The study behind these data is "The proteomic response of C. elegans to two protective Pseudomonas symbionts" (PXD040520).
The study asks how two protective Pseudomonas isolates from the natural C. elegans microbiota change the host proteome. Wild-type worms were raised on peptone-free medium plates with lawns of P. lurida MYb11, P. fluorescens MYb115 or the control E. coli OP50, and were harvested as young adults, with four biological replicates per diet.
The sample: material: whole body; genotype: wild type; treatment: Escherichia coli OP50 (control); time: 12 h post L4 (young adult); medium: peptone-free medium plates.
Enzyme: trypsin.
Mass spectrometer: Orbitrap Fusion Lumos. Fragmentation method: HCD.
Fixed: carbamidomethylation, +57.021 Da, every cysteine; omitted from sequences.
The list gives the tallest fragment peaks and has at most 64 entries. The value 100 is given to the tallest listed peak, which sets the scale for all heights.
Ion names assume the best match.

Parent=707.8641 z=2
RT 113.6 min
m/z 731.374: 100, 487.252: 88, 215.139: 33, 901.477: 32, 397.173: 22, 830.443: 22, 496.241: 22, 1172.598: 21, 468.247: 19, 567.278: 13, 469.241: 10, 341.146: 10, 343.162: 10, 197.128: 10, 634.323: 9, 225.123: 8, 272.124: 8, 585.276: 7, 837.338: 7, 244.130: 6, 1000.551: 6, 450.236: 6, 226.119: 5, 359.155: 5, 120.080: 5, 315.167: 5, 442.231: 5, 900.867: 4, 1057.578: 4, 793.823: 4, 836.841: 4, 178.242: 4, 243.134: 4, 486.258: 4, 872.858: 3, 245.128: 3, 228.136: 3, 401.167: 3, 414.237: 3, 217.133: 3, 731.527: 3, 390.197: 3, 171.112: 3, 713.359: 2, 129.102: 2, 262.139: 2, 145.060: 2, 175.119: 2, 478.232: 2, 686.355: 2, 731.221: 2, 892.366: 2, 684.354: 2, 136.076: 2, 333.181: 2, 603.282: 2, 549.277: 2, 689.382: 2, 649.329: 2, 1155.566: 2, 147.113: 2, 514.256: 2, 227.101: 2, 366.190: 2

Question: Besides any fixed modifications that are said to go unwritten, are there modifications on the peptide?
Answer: Yes, this peptide carries deamidation on N3.

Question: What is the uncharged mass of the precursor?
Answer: The calculation (m/z − 1.00728) × 2 returns 1413.714 Da.

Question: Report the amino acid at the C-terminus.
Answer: K, lysine.

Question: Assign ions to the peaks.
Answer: y1 +K (147.113), y2 +D (262.139), y3 +A (333.181), y4 +G (390.197), y5 +P (487.252), y6 +F (634.323), y7 +P (731.374), y7(2+) (366.190), y8 +V (830.443), y9 +A (901.477), y10 +V (1000.551), y11 +G (1057.578), y12 +N[+0.9840] (1172.598), b2 +EL (243.134), b5 +N[+0.9840]GV (514.256), b7 +AV (684.354), y1-H2O (129.102), y2-H2O (244.130), y3-H2O (315.167), y5-H2O (469.241), y7-H2O (713.359), y9-H2O(2+) (442.231), y12-NH3 (1155.566), b2-H2O (225.123), b4-H2O (397.173), b5-H2O (496.241), b6-H2O (567.278), a2 (215.139), a5 (486.258), internal VA (171.112), internal VP (197.128), internal PF-CO (217.133), internal PGA (226.119), internal GVA (228.136), internal PF (245.128), internal N[+0.9840]GV (272.124), internal PGAD (341.146), internal N[+0.9840]GVA (343.162), imm(F) (120.080)

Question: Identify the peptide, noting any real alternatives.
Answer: ELN[+0.9840]GVAVPFPGADK
Confidence: 0.99

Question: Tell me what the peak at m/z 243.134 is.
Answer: m/z 243.134 = b2; the first 2 residues (EL), charge 1+.